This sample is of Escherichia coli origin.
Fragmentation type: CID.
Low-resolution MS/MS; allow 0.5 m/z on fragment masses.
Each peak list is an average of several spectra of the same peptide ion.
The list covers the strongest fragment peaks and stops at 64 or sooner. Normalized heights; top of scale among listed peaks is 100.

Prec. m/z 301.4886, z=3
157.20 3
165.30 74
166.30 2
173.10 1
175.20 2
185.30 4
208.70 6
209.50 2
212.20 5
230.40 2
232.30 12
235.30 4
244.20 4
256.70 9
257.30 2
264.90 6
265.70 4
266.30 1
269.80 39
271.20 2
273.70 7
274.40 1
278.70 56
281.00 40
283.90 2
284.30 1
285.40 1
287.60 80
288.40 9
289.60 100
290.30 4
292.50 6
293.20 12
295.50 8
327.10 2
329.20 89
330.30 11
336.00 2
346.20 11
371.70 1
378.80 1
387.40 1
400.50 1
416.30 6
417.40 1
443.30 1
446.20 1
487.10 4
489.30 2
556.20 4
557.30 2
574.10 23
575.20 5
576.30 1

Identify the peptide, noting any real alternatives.
C[+57.0215]KPTSPGR (confidence 0.99)

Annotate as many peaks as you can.
- 157.20: y1-H2O
- 165.30: y3^2
- 208.70: y4^2
- 232.30: y2
- 244.20: b4^2
- 278.70: b5-H2O^2
- 287.60: b5^2
- 329.20: y3
- 416.30: y4
- 417.40: y4 iso1
- 574.10: b5
- 575.20: b5 iso1

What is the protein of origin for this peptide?
Large ribosomal subunit protein uL2 (rplB, P60422), residues 6 to 13.